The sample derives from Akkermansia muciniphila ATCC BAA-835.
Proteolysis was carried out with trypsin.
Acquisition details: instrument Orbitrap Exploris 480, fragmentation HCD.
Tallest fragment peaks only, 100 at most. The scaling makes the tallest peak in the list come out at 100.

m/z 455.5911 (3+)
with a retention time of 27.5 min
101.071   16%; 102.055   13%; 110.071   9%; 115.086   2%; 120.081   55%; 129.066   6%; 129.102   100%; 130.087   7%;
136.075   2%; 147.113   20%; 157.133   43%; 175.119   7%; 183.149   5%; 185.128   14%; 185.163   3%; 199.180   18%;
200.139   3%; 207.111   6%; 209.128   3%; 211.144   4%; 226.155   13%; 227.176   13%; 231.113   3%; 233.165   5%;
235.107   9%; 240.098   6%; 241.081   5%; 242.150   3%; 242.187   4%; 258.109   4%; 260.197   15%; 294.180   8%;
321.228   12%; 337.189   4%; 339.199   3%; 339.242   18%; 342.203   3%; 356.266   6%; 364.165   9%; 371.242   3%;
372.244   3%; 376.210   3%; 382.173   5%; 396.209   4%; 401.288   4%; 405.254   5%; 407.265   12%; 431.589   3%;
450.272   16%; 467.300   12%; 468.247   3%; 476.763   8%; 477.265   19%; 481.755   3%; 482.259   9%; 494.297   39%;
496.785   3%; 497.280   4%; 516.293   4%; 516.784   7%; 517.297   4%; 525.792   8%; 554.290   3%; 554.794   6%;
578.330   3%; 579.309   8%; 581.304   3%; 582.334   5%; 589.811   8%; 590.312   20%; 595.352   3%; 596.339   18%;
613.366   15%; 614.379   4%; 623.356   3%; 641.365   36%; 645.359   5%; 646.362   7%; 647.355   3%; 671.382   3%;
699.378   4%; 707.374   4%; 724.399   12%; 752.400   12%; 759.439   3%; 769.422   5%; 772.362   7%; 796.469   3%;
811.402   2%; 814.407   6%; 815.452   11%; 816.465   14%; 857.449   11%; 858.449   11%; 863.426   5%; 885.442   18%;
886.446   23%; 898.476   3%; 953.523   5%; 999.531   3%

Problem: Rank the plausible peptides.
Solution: KPLQEQFSFIK
Certainty: secure, 99%

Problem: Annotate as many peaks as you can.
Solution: y1 = 147.113; y2 = 260.197; y3 = 407.265; y4 = 494.297; y5 = 641.365; y6 = 769.422; y7 = 898.476; b2 = 226.155; b3 = 339.242; b4 = 467.300; b5 = 596.339; b6 = 724.399; y1-H2O = 129.102; y1-NH3 = 130.087; y2-H2O = 242.187; y5-H2O = 623.356; y6-NH3 = 752.400; y6-H2O++ = 376.210; b2-NH3 = 209.128; b3-H2O = 321.228; b4-NH3 = 450.272; b5-H2O = 578.330; b5-NH3 = 579.309; b6-NH3 = 707.374; int. PLQE = 468.247; Q immonium = 101.071; E immonium = 102.055; F immonium = 120.081

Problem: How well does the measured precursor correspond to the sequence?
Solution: Calculation gives m/z 455.5906, hence an error of +1.1 ppm.

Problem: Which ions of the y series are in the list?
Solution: y1, y2, y3, y4, y5, y6 and y7.

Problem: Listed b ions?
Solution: b2, b3, b4, b5 and b6.